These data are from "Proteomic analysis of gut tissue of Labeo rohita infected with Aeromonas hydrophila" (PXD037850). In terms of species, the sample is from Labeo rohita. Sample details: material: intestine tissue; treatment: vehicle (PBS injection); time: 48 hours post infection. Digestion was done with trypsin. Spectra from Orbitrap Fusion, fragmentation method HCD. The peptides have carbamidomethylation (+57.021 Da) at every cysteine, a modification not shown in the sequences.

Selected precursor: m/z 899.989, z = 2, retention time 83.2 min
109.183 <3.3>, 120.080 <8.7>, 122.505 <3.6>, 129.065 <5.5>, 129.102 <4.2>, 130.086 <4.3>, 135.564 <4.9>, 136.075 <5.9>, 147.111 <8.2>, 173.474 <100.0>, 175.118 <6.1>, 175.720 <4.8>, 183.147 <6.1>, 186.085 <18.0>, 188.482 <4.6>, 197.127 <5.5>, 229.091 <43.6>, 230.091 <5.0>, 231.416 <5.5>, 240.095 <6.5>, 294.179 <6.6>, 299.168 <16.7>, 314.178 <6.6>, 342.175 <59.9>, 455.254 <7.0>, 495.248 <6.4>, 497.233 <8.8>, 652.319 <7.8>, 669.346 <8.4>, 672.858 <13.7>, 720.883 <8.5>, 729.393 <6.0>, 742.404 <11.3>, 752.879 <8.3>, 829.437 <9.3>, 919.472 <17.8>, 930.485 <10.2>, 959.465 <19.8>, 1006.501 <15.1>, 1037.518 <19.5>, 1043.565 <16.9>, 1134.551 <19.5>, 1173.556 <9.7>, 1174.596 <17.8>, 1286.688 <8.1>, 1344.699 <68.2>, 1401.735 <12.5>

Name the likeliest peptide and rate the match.
ANIVNLMLTSPEQIQK [99%]

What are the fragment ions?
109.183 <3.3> unknown, 120.080 <8.7> unknown, 122.505 <3.6> unknown, 129.065 <5.5> unknown, 129.102 <4.2> y(1)-H2O, 130.086 <4.3> y(1)-NH3, 135.564 <4.9> unknown, 136.075 <5.9> unknown, 147.111 <8.2> y(1), 173.474 <100.0> unknown, 175.118 <6.1> unknown, 175.720 <4.8> unknown, 183.147 <6.1> unknown, 186.085 <18.0> b(2), 188.482 <4.6> unknown, 197.127 <5.5> unknown, 229.091 <43.6> unknown, 230.091 <5.0> unknown, 231.416 <5.5> unknown, 240.095 <6.5> unknown, 294.179 <6.6> unknown, 299.168 <16.7> b(3), 314.178 <6.6> unknown, 342.175 <59.9> unknown, 455.254 <7.0> unknown, 495.248 <6.4> b(5)-NH3, 497.233 <8.8> unknown, 652.319 <7.8> unknown, 669.346 <8.4> unknown, 672.858 <13.7> unknown, 720.883 <8.5> unknown, 729.393 <6.0> unknown, 742.404 <11.3> y(6), 752.879 <8.3> unknown, 829.437 <9.3> y(7), 919.472 <17.8> unknown, 930.485 <10.2> y(8), 959.465 <19.8> unknown, 1006.501 <15.1> unknown, 1037.518 <19.5> unknown, 1043.565 <16.9> y(9), 1134.551 <19.5> unknown, 1173.556 <9.7> unknown, 1174.596 <17.8> y(10), 1286.688 <8.1> unknown, 1344.699 <68.2> unknown, 1401.735 <12.5> y(12)

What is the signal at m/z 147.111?
Peak at m/z 147.111, assigned y(1): the last residue (K), charge 1+.

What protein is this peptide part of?
Exportin-2 (ROHU_012211, A0A498MSB4), residues 94 to 109 (other genes whose proteins hold it: 1).

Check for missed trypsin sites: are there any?
It has none.